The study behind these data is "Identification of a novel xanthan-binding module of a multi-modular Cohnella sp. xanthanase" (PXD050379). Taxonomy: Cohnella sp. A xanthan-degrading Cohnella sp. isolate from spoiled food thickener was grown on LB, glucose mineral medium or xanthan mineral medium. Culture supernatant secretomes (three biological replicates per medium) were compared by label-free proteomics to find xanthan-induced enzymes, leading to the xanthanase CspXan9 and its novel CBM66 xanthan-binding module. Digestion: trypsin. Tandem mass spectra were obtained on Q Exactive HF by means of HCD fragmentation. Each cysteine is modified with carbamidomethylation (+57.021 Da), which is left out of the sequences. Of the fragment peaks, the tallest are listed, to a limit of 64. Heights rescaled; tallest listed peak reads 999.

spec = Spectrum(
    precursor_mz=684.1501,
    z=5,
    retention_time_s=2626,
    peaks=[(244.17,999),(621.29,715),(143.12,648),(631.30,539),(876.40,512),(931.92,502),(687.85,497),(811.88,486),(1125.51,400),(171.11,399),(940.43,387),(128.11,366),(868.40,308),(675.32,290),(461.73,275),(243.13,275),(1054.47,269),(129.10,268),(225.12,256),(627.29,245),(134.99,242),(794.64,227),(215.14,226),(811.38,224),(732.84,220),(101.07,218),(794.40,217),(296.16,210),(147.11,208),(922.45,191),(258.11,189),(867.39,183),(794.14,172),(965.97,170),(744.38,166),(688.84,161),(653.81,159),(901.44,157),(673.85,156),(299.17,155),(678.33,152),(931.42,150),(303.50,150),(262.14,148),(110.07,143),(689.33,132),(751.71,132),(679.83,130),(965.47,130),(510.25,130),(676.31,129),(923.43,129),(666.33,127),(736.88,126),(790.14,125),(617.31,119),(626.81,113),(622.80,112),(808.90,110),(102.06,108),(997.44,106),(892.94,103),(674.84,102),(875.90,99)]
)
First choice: HTRPSQTNPQGGIIEQEAPIHVSNVMHVDPK
Match probability: 90%
Also possible: none close
PTMs: none | Monoisotopic mass: 3415.7055 Da | Precursor neutral mass: 3415.714 Da | Residues whose order the peaks leave open: H1-N8, Q10-G12, Q16-A18, P19-D29
Peak labels: 101.07 = imm(Q) | 102.06 = imm(E) | 110.07 = imm(H) | 129.10 = y1-H2O | 147.11 = y1 | 244.17 = y2 | 461.73 = b8++ | 510.25 = b9++ | 622.80 = b12-NH3++ | 631.30 = b12++ | 687.85 = b13++ | 736.88 = y13++ | 744.38 = b14++ | 808.90 = b15++ | 922.45 = b8 | 965.47 = y17++ | 965.97 = y17++ 13C